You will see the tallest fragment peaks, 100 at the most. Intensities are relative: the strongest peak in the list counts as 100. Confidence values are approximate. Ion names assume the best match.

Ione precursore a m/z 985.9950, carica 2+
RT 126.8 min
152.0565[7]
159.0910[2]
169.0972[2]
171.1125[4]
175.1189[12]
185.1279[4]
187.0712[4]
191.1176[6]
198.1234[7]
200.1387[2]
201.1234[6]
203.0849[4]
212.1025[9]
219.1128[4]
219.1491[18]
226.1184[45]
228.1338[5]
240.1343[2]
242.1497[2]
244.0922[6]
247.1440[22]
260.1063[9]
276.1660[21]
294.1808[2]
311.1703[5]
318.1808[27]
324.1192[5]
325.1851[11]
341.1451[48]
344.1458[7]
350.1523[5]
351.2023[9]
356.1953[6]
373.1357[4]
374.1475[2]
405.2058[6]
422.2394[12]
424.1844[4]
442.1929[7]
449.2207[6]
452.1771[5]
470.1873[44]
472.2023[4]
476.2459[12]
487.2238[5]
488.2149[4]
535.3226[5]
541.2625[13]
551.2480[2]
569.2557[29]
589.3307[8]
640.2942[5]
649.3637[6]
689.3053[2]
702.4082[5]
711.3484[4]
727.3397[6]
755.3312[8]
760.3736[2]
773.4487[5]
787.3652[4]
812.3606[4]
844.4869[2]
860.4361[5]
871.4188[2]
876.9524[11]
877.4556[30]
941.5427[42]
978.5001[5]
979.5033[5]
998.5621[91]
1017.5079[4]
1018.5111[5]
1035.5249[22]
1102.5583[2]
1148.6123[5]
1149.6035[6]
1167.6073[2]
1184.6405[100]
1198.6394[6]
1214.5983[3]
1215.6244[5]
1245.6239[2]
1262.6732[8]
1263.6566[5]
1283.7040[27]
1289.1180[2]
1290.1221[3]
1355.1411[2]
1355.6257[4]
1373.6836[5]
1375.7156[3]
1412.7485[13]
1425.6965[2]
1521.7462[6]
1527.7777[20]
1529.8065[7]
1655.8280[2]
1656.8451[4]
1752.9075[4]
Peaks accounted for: 175.1189 -> y1, 276.1660 -> y2, 405.2058 -> y3, 476.2459 -> y4, 589.3307 -> y5, 702.4082 -> y6, 773.4487 -> y7, 844.4869 -> y8, 941.5427 -> y9, 998.5621 -> y10, 1184.6405 -> y11, 1283.7040 -> y12, 1412.7485 -> y13, 1527.7777 -> y14, 1655.8280 -> y15, 1752.9075 -> y16, 876.9524 -> y16^2, 219.1128 -> b2, 787.3652 -> b7, 1167.6073 -> y11-NH3, 191.1176 -> a2, 226.1184 -> internal GPA, 240.1343 -> internal PAA, 341.1451 -> internal PQD, 344.1458 -> internal DEV, 373.1357 -> internal QDE, 470.1873 -> internal PQDE, 472.2023 -> internal QDEV, 488.2149 -> internal FPQD, 569.2557 -> internal PQDEV, 755.3312 -> internal PQDEVW, 159.0910 -> imm W, 1656.8451 -> y15 M+1
Sequence: AFPQDEVWGPAAIIAETR
Match confidence: 90%
Next best: none
Mods: none; Calculated mass: 1969.9898 Da; Mass error: -7.3 ppm; Backbone bonds with an ion: 16 of 17; Species: Ruegeria pomeroyi; Precursor neutral mass: 1969.975 Da; Order not fixed by the main ion series: A1-F2

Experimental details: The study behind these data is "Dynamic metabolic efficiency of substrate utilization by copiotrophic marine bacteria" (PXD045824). Species listed for the study: Alteromonas macleodii and Ruegeria pomeroyi DSS-3. Conditions of this sample: strain: DSS-3; material: cells; medium: glucose + acetate. The proteins were cleaved with trypsin. Instrument of acquisition: Orbitrap Fusion.